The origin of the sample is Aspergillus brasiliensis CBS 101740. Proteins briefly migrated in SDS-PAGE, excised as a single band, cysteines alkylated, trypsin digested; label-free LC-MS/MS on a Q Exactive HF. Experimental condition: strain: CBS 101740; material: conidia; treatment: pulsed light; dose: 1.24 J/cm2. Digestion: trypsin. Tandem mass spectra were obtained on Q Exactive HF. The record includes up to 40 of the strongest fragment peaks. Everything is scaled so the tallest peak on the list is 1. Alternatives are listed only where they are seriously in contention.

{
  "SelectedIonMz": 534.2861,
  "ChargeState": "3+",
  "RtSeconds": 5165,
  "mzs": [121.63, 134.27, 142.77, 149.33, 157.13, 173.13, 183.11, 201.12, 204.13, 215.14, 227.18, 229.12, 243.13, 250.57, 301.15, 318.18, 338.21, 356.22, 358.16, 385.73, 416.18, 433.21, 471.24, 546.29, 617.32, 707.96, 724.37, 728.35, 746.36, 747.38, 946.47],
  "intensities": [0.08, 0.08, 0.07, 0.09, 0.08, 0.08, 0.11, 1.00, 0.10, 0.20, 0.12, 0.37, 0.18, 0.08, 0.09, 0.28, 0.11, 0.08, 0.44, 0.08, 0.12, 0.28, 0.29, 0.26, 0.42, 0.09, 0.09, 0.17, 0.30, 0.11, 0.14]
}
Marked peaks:
a2: 201.12
b3: 358.16
y6: 617.32
b2: 229.12
y7: 746.36
b4: 471.24
y3: 318.18
y4: 433.21
y5: 546.29
int(LE-CO): 215.14
int(LE): 243.13
y7-H2O: 728.35
y9: 946.47
y4-NH3: 416.18
int(LEI-H2O): 338.21
y2: 204.13
y3-NH3: 301.15
int(LEI): 356.22
Top candidate: DLEILASIEALDNGK (secure, 99%)
Theoretical neutral mass: 1599.8356 Da
Matched intensity: 81%
Bonds covered: 10 of 14
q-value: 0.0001
Taxon: Aspergillus brasiliensis
Measured neutral mass: 1599.836 Da